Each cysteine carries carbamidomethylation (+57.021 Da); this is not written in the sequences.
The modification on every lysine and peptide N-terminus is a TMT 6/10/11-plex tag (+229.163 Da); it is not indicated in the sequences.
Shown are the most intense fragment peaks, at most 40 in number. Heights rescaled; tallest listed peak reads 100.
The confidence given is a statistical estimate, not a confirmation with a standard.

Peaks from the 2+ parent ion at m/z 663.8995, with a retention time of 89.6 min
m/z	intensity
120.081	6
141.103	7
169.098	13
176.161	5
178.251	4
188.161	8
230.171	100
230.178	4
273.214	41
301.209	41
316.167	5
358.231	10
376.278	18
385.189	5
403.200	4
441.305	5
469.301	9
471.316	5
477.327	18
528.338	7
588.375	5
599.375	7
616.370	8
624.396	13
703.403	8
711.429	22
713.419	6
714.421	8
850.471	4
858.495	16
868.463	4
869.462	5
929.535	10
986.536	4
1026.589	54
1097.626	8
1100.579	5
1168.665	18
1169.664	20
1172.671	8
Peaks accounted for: y1 at 376.278, y2 at 477.327, y3 at 624.396, y4 at 711.429, y5 at 858.495, y6 at 929.535, y7 at 1026.589, b1 at 301.209, b3 at 469.301, b4 at 616.370, b5 at 703.403, b6 at 850.471, a1 at 273.214, a3 at 441.305, a4 at 588.375, int. PA-CO at 141.103, int. PA at 169.098, int. PAF at 316.167, int. PAFS at 403.200, immonium F at 120.081, intact tag at 230.171
Match: APAFSFTK (confidence 0.99)
Mods: only the fixed ones
Formula: C58[13C]8H101N11[15N]2O15
Calculated mass: 1325.7749 Da
Bonds covered: 7 of 7
Species: Desulfitobacterium hafniense
Measured neutral mass: 1325.784 Da
Order not shown by the fragments: none

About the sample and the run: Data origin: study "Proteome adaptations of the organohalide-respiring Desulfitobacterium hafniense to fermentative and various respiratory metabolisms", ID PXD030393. Sample: Desulfitobacterium hafniense DCB-2. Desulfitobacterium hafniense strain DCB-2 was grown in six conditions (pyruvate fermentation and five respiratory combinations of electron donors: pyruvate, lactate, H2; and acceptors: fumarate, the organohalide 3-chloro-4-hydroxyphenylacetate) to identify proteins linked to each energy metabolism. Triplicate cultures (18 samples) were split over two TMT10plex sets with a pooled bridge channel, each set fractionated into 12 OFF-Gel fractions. Sample details: strain: DCB-2; material: cells; extract: OFF-Gel peptide fraction; fraction: 12. Proteins were subjected to digestion with trypsin. Instrument and fragmentation method: Orbitrap Fusion Lumos, HCD.